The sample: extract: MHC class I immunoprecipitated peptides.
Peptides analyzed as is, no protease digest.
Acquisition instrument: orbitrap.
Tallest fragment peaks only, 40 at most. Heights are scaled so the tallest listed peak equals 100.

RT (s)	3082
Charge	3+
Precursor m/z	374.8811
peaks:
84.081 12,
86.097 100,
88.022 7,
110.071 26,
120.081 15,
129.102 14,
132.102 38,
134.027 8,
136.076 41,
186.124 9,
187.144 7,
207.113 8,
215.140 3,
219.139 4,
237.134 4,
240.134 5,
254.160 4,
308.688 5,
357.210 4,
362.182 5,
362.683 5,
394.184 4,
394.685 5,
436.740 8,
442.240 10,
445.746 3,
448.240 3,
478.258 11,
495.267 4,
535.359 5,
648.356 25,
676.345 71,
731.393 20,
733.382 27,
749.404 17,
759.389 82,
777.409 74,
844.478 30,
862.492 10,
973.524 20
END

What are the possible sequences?
RPSTPHTITL
Estimated confidence: confident

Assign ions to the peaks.
86.097 (imm L/I); 110.071 (imm H); 132.102 (y1); 215.140 (y2-H2O); 237.134 (b2-NH3); 254.160 (b2); 436.740 (b8-H2O++); 442.240 (b4); 445.746 (b8++); 648.356 (a6); 676.345 (b6); 749.404 (a7); 759.389 (b7-H2O); 777.409 (b7); 973.524 (b9-H2O)

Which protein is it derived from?
Sterol regulatory element-binding protein cleavage-activating protein (SCAP, Q12770), residues 481 to 490.

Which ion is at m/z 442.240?
The ion b4 gives the peak at m/z 442.240; it corresponds to the first 4 residues (RPST), charge 1+.